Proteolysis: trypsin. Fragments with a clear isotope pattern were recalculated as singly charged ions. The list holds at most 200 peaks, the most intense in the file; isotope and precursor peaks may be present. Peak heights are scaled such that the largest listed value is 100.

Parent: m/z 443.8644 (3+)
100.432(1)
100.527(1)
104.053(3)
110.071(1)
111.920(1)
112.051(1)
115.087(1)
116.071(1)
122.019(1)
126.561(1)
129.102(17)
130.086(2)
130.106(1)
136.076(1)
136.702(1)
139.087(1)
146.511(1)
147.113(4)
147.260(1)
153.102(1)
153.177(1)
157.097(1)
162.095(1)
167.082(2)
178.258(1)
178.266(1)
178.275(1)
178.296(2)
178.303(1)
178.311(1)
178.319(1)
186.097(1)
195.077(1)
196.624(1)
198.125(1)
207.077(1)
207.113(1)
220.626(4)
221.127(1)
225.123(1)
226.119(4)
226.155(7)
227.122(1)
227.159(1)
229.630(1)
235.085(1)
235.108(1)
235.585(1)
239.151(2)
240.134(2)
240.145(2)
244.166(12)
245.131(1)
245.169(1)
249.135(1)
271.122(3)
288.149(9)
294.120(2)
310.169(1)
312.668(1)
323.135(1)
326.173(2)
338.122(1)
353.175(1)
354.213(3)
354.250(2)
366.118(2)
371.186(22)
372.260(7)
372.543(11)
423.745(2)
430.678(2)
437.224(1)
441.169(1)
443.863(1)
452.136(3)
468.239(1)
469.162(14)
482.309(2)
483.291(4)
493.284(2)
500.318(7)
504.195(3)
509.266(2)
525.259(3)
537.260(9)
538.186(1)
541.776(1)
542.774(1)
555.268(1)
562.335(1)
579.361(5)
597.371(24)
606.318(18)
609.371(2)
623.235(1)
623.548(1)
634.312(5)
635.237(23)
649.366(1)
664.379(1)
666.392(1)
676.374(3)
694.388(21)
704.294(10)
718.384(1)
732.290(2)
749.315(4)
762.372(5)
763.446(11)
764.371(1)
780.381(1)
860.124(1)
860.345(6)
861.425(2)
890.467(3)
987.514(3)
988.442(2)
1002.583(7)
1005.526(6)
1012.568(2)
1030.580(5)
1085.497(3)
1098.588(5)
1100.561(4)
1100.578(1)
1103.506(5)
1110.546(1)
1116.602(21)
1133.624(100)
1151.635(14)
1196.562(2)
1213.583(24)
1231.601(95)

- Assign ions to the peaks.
  147.113 (y1 +K); 244.166 (y2 +P); 372.260 (y3 +K); 500.318 (y4 +Q); 597.371 (y5 +P); 764.371 (y6 +S[Phospho]); 861.425 (y7 +P); 288.149 (b2 +MR); 469.162 (b3 +T[Phospho]); 235.085 (b3^2); 129.102 (y1-H2O); 130.086 (y1-NH3); 226.155 (y2-H2O); 354.250 (y3-H2O); 482.309 (y4-H2O); 483.291 (y4-NH3); 666.392 (y6-H3PO4); 763.446 (y7-H3PO4); 1100.561 (y9-H3PO4); 271.122 (b2-NH3); 371.186 (b3-H3PO4); 452.136 (b3-NH3); 186.097 (b3-H3PO4^2); 468.239 (b4-H3PO4); 635.237 (b5-H3PO4); 732.290 (b6-H3PO4); 860.345 (b7-H3PO4); 430.678 (b7-H3PO4^2); 988.442 (b8-H3PO4); 1085.497 (b9-H3PO4); 441.169 (a3); 443.863 (precursor^3); 354.213 (PQK internal); 104.053 (imm(M)); 130.106 (y1-H2O 13C); 227.159 (y2-H2O 13C); 235.585 (b3^2 13C); 245.169 (y2 13C)

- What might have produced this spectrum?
  MRT[Phospho]PS[Phospho]PQKPK
Probability correct: 99%
Close rivals: none found